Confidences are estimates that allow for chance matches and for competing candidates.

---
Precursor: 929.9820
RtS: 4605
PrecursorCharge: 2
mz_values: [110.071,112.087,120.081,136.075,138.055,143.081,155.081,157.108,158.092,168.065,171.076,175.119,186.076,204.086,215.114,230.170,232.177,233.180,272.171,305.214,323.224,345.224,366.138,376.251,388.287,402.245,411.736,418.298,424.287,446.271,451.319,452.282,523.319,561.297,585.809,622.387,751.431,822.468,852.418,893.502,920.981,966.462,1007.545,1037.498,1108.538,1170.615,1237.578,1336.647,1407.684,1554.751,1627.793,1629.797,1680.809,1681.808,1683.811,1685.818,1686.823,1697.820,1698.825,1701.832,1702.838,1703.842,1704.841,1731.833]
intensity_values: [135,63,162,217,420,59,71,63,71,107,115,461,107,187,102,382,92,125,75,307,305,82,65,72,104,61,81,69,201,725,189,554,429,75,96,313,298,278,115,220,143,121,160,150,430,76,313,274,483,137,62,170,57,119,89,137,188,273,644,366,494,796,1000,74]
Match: (tmtpro)-FAVEAANYQDTIGR - secure, 99%
Modified residues: a TMTpro tag on the N-terminus | Theoretical neutral mass: 1857.9546 Da | Share of listed intensity explained: 48% | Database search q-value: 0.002 | Taxon: Homo sapiens | Cleavage: one end was not made by the enzyme
Fragment assignments: y1+ (175.119); y3+ (345.224); y4+ (446.271); y5+ (561.297); y7+ (852.418); y8+ (966.462); y9+ (1037.498); y10+ (1108.538); y11+ (1237.578); y12+ (1336.647); y13+ (1407.684); b1+ (452.282); b2+ (523.319); b3+ (622.387); b4+ (751.431); b5+ (822.468); b6+ (893.502); b7+ (1007.545); b8+ (1170.615); y1-H2O+ (157.108); y1-NH3+ (158.092); y2-NH3+ (215.114); a1+ (424.287); p-H2O++ (920.981); internal AA (143.081); immonium R-NH3 (112.087); immonium F (120.081); immonium Y (136.075); cleaved tag (305.214)

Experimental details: The sample comes from Homo sapiens. The protein sample was treated with trypsin for digestion. How were the spectra acquired? On Orbitrap Exploris 480, using HCD.